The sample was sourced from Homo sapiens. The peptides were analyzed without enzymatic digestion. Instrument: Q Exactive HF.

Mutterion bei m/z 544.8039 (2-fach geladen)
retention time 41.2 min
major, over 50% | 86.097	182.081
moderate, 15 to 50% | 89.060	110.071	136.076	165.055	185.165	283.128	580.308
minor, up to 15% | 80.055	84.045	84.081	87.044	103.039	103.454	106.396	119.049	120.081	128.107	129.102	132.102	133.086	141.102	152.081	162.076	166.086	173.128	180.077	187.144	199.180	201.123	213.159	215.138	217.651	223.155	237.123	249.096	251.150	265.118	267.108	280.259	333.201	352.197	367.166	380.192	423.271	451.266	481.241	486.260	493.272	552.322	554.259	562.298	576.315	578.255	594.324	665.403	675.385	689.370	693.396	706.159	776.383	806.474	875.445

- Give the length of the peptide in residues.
  A total of 9 residues.

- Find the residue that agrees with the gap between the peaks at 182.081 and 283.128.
  Gap of 101.047 observed, consistent with residue mass 101.048 for threonine (T).

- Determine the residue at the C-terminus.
  Y = tyrosine.

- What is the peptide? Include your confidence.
  VTLHELLTY
Probability: 99%

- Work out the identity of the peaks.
  84.045 imm E-H2O; 86.097 imm L/I; 110.071 imm H; 136.076 imm Y; 173.128 a2; 182.081 y1; 187.144 TL-CO internal; 201.123 b2; 215.138 TL internal; 223.155 LH-CO internal; 249.096 HE-H2O internal; 251.150 LH internal; 265.118 y2-H2O; 267.108 HE internal; 283.128 y2; 352.197 TLH internal; 380.192 LHE internal; 423.271 a4; 451.266 b4; 481.241 TLHE internal; 486.260 y8-H2O++; 493.272 LHEL internal; 562.298 b5-H2O; 580.308 b5; 665.403 a6; 675.385 b6-H2O; 693.396 b6; 806.474 b7

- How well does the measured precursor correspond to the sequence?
  The m/z should be 544.8030 in theory, so the error is +1.7 ppm.

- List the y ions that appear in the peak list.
  y1 and y2.

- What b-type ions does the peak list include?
  b2, b4, b5, b6 and b7.

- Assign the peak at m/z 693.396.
  For m/z 693.396, the assignment is b6: the first 6 residues (VTLHEL), charge 1+.